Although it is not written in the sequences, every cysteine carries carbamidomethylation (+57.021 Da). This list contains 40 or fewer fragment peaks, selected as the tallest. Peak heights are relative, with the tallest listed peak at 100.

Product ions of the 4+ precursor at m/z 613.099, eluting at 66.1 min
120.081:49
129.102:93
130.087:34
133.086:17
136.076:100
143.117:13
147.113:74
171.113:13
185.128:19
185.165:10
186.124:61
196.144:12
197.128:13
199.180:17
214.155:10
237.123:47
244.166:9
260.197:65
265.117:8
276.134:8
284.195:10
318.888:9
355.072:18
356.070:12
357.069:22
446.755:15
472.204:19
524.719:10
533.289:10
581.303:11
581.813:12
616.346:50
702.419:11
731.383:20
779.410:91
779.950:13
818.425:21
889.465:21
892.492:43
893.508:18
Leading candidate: M(ox)KVVAAYLLAVLSGKASPTSADIK, highly likely, 90%
Modifications: oxidation on M1; Calculated monoisotopic mass: 2448.3662 Da; Cleavages seen: 11 of 23; Precursor neutral mass: 2448.367 Da
Fragment assignments:
* 136.076 = Imm-Y
* 129.102 = y1-H2O
* 779.410 = b7
* 147.113 = y1
* 260.197 = y2
* 186.124 = internal GK
* 616.346 = b6
* 892.492 = b8
* 130.087 = y1-NH3
* 889.465 = y9
* 818.425 = y8
* 731.383 = y7
* 472.204 = internal PTSAD
* 185.128 = internal LA
* 446.755 = b8^2+
* 143.117 = internal VA-CO
* 171.113 = internal VA
* 581.303 = y12^2+
* 533.289 = y5
* 284.195 = internal LAV
* 276.134 = b2

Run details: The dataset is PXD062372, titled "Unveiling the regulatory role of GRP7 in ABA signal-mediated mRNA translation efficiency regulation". The sample was obtained from Arabidopsis thaliana. Sample details: material: seedlings, 3 days old; strain: Col-0; genotype: pACTIN2::FLAG-eL18y transgenic; extract: anti-FLAG immunoprecipitate; method: in-gel digest, nanoLC-MS/MS Q Exactive. Peptides were produced with trypsin as the protease. The technique used to fragment the peptides was HCD.